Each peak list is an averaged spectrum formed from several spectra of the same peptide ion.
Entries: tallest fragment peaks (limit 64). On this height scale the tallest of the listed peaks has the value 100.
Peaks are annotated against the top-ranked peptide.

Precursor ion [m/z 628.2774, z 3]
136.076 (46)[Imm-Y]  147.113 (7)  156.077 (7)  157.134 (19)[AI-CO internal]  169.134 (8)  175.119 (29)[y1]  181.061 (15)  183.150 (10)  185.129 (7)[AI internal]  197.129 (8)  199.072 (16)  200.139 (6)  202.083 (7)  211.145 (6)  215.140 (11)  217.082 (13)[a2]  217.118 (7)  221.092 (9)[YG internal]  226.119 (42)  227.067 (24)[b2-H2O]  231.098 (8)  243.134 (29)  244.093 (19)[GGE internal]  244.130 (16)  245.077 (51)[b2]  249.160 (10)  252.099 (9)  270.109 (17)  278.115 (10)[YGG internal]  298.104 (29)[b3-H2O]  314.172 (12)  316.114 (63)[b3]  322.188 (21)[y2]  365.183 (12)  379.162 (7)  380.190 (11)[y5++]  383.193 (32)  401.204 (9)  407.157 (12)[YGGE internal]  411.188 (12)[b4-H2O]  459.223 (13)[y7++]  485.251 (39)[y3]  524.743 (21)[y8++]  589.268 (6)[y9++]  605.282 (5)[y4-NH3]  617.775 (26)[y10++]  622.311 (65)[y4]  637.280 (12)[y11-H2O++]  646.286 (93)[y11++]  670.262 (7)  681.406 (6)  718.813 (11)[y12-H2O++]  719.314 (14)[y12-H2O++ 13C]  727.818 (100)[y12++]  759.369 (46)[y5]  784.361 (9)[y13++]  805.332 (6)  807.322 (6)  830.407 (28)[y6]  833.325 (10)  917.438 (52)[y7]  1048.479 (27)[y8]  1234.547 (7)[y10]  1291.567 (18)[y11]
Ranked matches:
#1 EDAIYGGEMSAHHYFR 0.99
Chemical formula: C83H115N23O26S; Monoisotopic mass: 1881.8104 Da; From protein: Phosphomannomutase (manB, P24175)

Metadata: Species: Escherichia coli. Fragmentation technique: HCD.